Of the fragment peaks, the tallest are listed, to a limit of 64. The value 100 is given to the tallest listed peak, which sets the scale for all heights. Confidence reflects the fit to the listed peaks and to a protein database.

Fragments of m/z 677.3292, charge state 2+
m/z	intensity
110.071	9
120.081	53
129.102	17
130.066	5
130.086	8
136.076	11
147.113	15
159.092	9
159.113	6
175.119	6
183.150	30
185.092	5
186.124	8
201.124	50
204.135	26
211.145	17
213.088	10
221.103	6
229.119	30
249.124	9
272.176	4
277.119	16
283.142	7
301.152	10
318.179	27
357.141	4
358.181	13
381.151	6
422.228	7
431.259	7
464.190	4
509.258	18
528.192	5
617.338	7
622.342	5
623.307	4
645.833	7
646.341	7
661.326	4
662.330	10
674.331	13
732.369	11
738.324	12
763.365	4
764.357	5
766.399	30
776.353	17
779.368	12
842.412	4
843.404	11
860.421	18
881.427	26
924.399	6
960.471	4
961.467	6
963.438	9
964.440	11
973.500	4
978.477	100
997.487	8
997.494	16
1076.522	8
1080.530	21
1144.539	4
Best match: DLFPDGSISSSTK
Match confidence: 0.99
Alternatives: none in contention
Modifications: none | Monoisotopic mass: 1352.6460 Da | Error: -1.6 ppm | Cleavages seen: 8 of 12 | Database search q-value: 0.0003 | Protein: Serpin B13 (SERPINB13, Q9UIV8) | Position in protein: 162-174 | Taxon: Homo sapiens | Neutral mass: 1352.644 Da | Residues the ladder does not order: D1-L2, G6-S7, S10-T12
Fragment matches: 147.113 is y_1 +K; 422.228 is y_4 +SST; 509.258 is y_5 +S; 622.342 is y_6 +I; 766.399 is y_8 +GS; 881.427 is y_9 +D; 978.477 is y_10 +P; 229.119 is b_2 +DL; 129.102 is y_1-H2O; 130.086 is y_1-NH3; 960.471 is y_10-H2O; 358.181 is b_3-H2O; 201.124 is a_2; 185.092 is internal PD-CO; 213.088 is internal PD; 357.141 is internal PDGS; 120.081 is immonium F

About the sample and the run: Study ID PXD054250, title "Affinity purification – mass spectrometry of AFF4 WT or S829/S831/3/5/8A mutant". Sampled organism(s): Homo sapiens. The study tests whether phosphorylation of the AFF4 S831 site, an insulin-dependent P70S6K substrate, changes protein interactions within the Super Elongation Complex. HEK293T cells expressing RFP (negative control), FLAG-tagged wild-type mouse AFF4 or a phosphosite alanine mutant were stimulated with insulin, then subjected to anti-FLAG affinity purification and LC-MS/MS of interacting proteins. Digested with trypsin. Instrument of acquisition: Orbitrap Fusion Lumos. Fragment m/z values are singly charged equivalents where a charge could be assigned, and as recorded otherwise.